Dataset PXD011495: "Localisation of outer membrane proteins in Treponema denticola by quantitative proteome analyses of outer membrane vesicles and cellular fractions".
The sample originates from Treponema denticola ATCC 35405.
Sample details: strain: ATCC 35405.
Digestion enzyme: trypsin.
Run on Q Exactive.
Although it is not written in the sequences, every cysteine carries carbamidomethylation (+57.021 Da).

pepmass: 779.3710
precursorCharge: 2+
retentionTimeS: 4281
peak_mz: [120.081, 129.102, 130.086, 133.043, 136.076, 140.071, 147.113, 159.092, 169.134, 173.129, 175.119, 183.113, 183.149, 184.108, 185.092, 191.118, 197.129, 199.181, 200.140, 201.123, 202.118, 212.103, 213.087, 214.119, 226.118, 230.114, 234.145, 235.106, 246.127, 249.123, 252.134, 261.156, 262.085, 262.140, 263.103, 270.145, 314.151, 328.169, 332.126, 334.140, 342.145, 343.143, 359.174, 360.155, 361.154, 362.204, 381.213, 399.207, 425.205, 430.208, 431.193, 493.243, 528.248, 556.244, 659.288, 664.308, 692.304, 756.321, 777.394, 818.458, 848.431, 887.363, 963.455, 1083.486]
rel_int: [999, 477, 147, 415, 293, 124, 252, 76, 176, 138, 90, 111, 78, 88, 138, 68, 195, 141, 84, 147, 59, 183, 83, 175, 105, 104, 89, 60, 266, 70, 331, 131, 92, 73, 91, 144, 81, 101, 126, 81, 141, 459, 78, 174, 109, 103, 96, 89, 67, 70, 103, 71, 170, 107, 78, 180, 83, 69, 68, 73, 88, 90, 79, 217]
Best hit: QTFAFDAIGNMTNK 99%
Calculated mass: 1556.7293 Da
Backbone bonds with an ion: 9 of 13
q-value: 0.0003
From protein: YD repeat protein (TDE_1558, Q73MF0)
Position in protein: 2766-2779
Measured neutral mass: 1556.727 Da
Order not shown by the fragments: Q1-T2, F3-F5, G9-N10
Interpreted peaks: 120.08 (Imm-F), 129.10 (y1-H2O), 130.09 (y1-NH3), 147.11 (y1), 202.12 (a2), 212.10 (b2-H2O), 213.09 (b2-NH3), 230.11 (b2), 261.16 (y2), 334.14 (int. AFD), 359.17 (b3-H2O), 360.16 (b3-NH3), 362.20 (y3), 430.21 (b4-H2O), 431.19 (b4-NH3), 493.24 (y4), 664.31 (y6), 692.30 (b6-H2O), 777.39 (y7), 848.43 (y8), 963.46 (y9)